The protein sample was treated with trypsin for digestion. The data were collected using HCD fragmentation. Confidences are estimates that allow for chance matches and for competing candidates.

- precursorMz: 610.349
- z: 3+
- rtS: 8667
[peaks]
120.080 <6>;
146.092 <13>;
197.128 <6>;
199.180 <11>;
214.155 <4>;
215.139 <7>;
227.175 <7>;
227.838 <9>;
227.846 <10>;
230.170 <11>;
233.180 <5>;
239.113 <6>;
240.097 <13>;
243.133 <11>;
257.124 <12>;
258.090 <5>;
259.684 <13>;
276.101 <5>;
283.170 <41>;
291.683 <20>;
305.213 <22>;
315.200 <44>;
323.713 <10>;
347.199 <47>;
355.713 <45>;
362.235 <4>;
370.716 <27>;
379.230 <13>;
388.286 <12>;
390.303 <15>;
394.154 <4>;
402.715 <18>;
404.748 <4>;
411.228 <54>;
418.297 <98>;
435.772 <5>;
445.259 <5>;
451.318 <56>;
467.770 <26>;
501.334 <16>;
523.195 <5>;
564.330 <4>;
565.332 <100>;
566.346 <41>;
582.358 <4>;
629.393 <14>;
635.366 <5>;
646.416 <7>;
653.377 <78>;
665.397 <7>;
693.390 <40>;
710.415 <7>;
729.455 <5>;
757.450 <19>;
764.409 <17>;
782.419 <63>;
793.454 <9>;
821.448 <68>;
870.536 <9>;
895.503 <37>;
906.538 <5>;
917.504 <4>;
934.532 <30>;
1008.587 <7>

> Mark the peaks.
y1 +K[TMTpro] 451.32; y2 +D 566.35; y3 +S 653.38; y4 +E 782.42; y5 +L 895.50; y6 +L 1008.59; b1 +[TMTpro]-L 418.30; b2 +M[Oxidation] 565.33; b3 +Q 693.39; b4 +Q 821.45; b5 +L 934.53; y3-H2O 635.37; y4-H2O 764.41; b2-CH4SO 501.33; b3-CH4SO 629.39; b4-CH4SO 757.45; b5-CH4SO 870.54; b5-NH3 917.50; a1 390.30; a3 665.40; a4 793.45; a5 906.54; internal-LL-CO 199.18; internal-LE-CO 215.14; internal-LL 227.18; internal-LE 243.13; internal-QQ 257.12; internal-M[Oxidation]Q 276.10; whole tag 305.21

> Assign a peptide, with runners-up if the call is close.
[TMTpro]-LM[Oxidation]QQLLESDK[TMTpro] (confidence 0.99)

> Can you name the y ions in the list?
y1, y2, y3, y4, y5 and y6.